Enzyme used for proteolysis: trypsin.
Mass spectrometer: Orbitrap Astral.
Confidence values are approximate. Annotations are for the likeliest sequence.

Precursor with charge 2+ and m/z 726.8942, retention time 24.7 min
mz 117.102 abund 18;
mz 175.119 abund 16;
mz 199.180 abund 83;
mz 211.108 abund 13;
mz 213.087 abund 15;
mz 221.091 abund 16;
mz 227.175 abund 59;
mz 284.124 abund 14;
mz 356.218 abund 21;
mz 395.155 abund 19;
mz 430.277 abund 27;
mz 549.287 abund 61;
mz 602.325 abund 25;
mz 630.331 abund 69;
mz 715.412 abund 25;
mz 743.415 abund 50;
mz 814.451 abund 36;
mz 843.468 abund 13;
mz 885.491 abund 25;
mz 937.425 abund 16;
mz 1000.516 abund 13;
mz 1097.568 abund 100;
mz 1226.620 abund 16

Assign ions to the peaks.
y1 (175.119) | y7 (630.331) | y8 (743.415) | y9 (814.451) | y10 (885.491) | y11 (1000.516) | y12 (1097.568) | y12++ (549.287) | y13 (1226.620) | b2 (227.175) | b3 (356.218) | a2 (199.180) | internal-PD (213.087) | internal-PDA (284.124)

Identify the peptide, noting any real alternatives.
LLEPDAALGNGGLGR
Estimated probability: 99%

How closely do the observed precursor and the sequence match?
m/z (calc) = 726.8939; error = +0.4 ppm.

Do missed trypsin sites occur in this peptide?
The peptide contains none.

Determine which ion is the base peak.
The identity of the m/z 1097.568 peak is y12: the last 12 residues (PDAALGNGGLGR), charge 1+.

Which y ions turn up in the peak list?
y1, y7, y8, y9, y10, y11, y12 and y13.